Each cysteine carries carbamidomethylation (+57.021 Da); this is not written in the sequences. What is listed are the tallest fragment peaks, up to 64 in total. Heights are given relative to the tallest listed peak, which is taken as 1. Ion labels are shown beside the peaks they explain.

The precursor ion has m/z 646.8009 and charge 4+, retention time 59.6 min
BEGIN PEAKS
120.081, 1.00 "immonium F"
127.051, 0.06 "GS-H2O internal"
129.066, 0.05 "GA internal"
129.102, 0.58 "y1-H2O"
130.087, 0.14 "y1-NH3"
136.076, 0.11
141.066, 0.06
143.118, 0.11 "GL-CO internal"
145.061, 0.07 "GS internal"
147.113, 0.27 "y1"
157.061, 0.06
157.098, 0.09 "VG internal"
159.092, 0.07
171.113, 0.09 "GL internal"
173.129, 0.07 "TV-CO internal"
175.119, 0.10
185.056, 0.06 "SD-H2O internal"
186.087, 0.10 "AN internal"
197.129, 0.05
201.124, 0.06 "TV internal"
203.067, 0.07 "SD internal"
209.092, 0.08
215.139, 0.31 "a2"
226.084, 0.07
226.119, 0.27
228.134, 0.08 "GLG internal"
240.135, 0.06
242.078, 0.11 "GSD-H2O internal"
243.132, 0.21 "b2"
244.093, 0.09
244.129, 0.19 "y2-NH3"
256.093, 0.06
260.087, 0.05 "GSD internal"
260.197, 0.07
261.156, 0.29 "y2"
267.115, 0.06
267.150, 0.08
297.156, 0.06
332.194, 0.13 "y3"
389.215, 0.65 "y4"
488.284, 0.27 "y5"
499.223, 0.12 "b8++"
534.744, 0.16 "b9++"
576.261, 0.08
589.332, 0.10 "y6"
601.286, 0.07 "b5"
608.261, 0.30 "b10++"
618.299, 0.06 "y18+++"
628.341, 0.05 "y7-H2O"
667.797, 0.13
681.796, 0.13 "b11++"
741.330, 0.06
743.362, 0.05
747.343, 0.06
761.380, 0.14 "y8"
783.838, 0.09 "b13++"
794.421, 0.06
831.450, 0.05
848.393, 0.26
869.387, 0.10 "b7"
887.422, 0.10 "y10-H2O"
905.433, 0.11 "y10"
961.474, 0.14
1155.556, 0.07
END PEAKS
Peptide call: LEDKDMHQAM[Oxidation]FFGLGSDGTVGANK 99%
Modified residues: oxidation on M10; Formula: C110H170N30O38S2; Bonds covered: 17 of 23; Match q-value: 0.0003; From protein: Pyruvate ferredoxin/flavodoxin oxidoreductase family protein (TDE_0665, Q73PY0); Location: 420-443; Neutral mass: 2583.174 Da

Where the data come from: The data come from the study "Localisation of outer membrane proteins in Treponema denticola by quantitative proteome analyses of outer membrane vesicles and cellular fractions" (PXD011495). organism=Treponema denticola ATCC 35405. Experimental condition: strain: ATCC 35405. Digestion protease: trypsin. How were the spectra acquired? On Q Exactive, using HCD.